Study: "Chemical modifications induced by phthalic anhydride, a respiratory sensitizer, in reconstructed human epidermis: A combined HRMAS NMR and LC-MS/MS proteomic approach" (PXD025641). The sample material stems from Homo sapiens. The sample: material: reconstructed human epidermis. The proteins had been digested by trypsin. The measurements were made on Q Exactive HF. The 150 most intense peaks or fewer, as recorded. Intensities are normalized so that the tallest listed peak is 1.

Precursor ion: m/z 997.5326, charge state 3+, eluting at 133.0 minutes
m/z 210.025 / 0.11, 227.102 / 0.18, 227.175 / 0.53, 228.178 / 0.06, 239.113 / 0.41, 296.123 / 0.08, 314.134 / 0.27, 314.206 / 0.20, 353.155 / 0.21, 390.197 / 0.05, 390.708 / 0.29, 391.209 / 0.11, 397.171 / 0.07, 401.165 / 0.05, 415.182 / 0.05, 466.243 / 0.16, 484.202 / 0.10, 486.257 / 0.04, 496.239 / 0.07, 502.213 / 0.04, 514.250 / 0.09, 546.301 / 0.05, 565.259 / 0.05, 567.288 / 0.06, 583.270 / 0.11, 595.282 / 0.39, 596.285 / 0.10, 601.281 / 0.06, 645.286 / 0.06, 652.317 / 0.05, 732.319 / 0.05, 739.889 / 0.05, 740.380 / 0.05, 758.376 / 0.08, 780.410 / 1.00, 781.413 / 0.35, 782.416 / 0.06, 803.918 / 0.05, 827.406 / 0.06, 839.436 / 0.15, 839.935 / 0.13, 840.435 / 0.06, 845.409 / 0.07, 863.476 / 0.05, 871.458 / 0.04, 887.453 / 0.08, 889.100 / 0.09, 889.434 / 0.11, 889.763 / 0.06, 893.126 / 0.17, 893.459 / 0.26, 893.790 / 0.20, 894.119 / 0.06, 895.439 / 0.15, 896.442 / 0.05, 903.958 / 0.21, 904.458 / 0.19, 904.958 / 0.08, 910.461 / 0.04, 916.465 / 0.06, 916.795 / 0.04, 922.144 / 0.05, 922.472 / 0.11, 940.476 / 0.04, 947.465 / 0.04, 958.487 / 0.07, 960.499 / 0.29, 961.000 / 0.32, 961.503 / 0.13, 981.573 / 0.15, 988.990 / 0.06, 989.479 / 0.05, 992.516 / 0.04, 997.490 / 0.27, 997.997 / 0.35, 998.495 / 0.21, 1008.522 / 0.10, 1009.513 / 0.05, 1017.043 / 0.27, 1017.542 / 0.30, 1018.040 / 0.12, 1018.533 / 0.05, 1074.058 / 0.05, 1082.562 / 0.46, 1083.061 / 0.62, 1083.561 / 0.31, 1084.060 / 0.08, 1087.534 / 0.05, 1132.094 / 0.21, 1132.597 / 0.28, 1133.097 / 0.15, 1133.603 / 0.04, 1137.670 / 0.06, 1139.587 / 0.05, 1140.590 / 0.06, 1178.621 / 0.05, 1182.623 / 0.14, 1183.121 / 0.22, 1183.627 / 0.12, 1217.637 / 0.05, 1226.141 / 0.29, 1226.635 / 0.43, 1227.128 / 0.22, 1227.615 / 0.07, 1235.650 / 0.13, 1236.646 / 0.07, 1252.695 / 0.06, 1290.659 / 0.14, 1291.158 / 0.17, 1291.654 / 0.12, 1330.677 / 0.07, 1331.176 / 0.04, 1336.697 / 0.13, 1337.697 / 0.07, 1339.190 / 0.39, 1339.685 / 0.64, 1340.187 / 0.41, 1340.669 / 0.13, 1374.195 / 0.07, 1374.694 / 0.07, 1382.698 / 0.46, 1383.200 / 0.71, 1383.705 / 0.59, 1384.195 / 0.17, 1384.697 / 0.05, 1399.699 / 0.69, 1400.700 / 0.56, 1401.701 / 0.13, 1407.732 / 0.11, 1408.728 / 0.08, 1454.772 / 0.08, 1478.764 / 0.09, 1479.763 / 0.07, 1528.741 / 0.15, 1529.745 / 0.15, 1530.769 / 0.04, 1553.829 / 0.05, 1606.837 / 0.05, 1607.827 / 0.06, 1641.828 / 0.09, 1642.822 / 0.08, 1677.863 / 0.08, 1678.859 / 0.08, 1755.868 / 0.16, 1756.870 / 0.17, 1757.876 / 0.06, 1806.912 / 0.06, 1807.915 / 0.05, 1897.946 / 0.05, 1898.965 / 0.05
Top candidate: LISPESTVMLLEAQAATGGIIDPHRNEK (90%)
Elemental formula: C129H216N36O43S; Calculated mass: 2989.5543 Da; Mass error: +7.3 ppm; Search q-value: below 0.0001; Protein: Desmoplakin (DSP, P15924); Protein positions: 2039-2066; Taxon: Homo sapiens; Observed mass: 2989.576 Da; Residues the ladder does not order: G19-I20, P23-H24, N26-K28
Labelled peaks:
780.410 → y6
1383.200 → y26²⁺ iso1
1339.685 → y25²⁺ iso1
1083.061 → y20²⁺ iso1
1383.705 → y26²⁺ iso2
227.175 → b2
1082.562 → y20²⁺
1382.698 → y26²⁺
1226.635 → y23²⁺ iso1
1340.187 → y25²⁺ iso2
1339.190 → y25²⁺
781.413 → y6 iso1
961.000 → y18²⁺ iso1
1083.561 → y20²⁺ iso2
1017.542 → y19²⁺ iso1
960.499 → y18²⁺
390.708 → y6²⁺
1226.141 → y23²⁺
1132.597 → y21²⁺ iso1
1017.043 → y19²⁺
314.134 → internal SPE
893.459 → y25³⁺ iso1
1227.128 → y23²⁺ iso2
1183.121 → y22²⁺ iso1
1132.094 → y21²⁺
903.958 → y17²⁺
314.206 → b3
893.790 → y25³⁺ iso2
904.458 → y17²⁺ iso1
227.102 → internal PE
893.126 → y25³⁺
1291.158 → y24²⁺ iso1
1133.097 → y21²⁺ iso2
895.439 → y7
839.436 → y16²⁺
1290.659 → y24²⁺
1182.623 → y22²⁺
961.503 → y18²⁺ iso2
1235.650 → y11
839.935 → y16²⁺ iso1
1336.697 → y12
1183.627 → y22²⁺ iso2
1291.654 → y24²⁺ iso2
1018.040 → y19²⁺ iso2
391.209 → y6²⁺ iso1
1407.732 → y13
1008.522 → y8
1478.764 → y14
514.250 → internal PESTV
904.958 → y17²⁺ iso2
296.123 → internal SPE-H2O
1677.863 → y16
1084.060 → y20²⁺ iso3
1408.728 → y13 iso1
1678.859 → y16 iso1
1374.195 → y26-NH3²⁺
1236.646 → y11 iso1
1479.763 → y14 iso1
1337.697 → y12 iso1
1330.677 → y25-NH3²⁺
958.487 → b9
1374.694 → y26-NH3²⁺ iso1
894.119 → y25³⁺ iso3
782.416 → y6 iso2
228.178 → b2 iso1
1806.912 → y17
645.286 → internal PESTVM
840.435 → y16²⁺ iso2
1607.827 → y15 iso1
1606.837 → y15
896.442 → y7 iso1
803.918 → y15²⁺
1178.621 → y10
1807.915 → y17 iso1
415.182 → internal PEST
401.165 → internal SPES
1217.637 → y11-H2O
739.889 → y14²⁺
546.301 → y4
1018.533 → y19²⁺ iso3
390.197 → y3
1074.058 → y20-NH3²⁺
940.476 → b9-H2O
1331.176 → y25-NH3²⁺ iso1
1133.603 → y21²⁺ iso3
Likely interfering peptide: THNLEPYFESFINNLR (2+), giving b2 239.113, b3 353.155, b4 466.243, b5 595.282, y7 863.476, y8 992.516, y9 1139.587, y11 1399.699, y12 1528.741, y13 1641.828, y14 1755.868